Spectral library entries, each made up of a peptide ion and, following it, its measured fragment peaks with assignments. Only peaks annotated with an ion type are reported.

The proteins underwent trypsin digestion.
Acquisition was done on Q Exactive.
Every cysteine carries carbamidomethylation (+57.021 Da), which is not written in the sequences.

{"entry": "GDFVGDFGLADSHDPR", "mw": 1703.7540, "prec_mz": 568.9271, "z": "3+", "ms2": [[120.081, 100, "immonium F"], [272.172, 92, "y2"], [175.119, 17, "y1"], [797.353, 10, "y7"], [320.124, 10, "b3"], [967.460, 7, "y9"], [171.113, 6, "int(GL)"], [143.118, 6, "int(GL-CO)"], [611.290, 5, "y5"], [173.056, 4, "b2"], [377.146, 4, "int(GDFG)"], [235.107, 4, "int(DF-CO)"], [726.314, 4, "y6"], [255.145, 4, "y2-NH3"], [455.152, 3, "int(DSHD)"], [129.103, 3, "int(VG-CO)"], [340.126, 3, "int(DSH)"], [253.093, 3, "int(HD)"], [110.072, 2, "immonium H"], [302.114, 2, "b3-H2O"], [263.103, 2, "int(DF)"], [205.097, 2, "int(FG)"], [145.061, 2, "a2"], [254.159, 2, "y2-H2O"], [318.181, 1, "int(FGL)"], [272.123, 1, "int(VGD)"], [292.130, 1, "a3"], [112.087, 1, "immonium R-NH3"], [157.097, 1, "int(VG)"]]}
Estimated probability: 98%